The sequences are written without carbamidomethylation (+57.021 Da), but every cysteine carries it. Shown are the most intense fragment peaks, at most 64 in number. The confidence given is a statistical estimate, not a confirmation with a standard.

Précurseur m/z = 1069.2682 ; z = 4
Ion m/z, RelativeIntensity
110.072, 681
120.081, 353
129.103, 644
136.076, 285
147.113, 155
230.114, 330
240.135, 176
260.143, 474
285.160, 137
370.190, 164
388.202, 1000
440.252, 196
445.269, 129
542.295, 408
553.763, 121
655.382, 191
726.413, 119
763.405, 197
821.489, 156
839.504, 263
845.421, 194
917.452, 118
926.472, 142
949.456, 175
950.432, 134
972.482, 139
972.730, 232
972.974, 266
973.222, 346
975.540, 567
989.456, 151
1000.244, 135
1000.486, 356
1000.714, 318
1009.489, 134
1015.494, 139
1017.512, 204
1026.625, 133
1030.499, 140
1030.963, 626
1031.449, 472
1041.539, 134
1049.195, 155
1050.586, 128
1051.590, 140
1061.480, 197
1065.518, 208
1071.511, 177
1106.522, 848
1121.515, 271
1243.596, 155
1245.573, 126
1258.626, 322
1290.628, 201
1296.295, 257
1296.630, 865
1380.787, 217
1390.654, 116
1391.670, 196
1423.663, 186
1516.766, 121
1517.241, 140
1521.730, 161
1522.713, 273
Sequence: MKQPGTDAFQKPVPLEQHPDYAEYIFHPMDLCTLEK
Probability: 90%
Modified residues: only the fixed ones; Formula: C193H289N47O57S3; Calculated monoisotopic mass: 4273.0323 Da; Precursor error: +2.7 ppm; Matched intensity: 44%; Bonds covered: 12 of 35; Taxon: Homo sapiens; Neutral mass: 4273.044 Da; Stretches of unproven order: M1-K2, P4-K11, P12-V13, P14-H18, P19-D20, Y21-I25, M29-D30, L31-E35
Annotated peaks:
110.072,Imm-H
120.081,Imm-F
129.103,y1-H2O
136.076,Imm-Y
147.113,y1
260.143,b2
370.190,b3-H2O
388.202,b3
553.763,y9++
763.405,y6
949.456,y23+++
1009.489,y8
1015.494,y16++
1106.522,y9
1121.515,y18++
1243.596,y10
1245.573,y20-NH3++
1296.295,y33+++
1296.630,y33+++ M+1
1390.654,y11
1423.663,y23++
1521.730,y25++

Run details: This sample is of Homo sapiens origin. Conditions of this sample: material: cultured cells; method: SILAC triplex (light, medium, heavy), Q Exactive HCD DDA; mixed cell types: embryonic stem cells, embryonic stem cell-derived MSC, bone marrow-derived MSC; extract: chromatin-bound protein fraction; fraction: 3. For digestion, trypsin was used. The fragments were produced by HCD.